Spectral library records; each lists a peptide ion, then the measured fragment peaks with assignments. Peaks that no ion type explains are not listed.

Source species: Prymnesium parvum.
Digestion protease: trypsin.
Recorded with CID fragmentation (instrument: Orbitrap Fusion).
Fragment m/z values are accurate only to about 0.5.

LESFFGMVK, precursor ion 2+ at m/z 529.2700
• 215.1:192 (a(2))
• 243.1:293 (b(2))
• 246.2:19 (y(2))
• 330.2:65 (b(3))
• 377.2:20 (y(3))
• 434.3:68 (y(4))
• 459.1:44 (b(4)-H2O)
• 477.2:51 (b(4))
• 520.3:719 (prec-H2O++)
• 581.2:72 (y(5))
• 797.4:44 (y(7)-H2O)
• 815.4:1000 (y(7))
• 911.5:27 (b(8))
• 944.5:52 (y(8))
Estimated probability: 0.99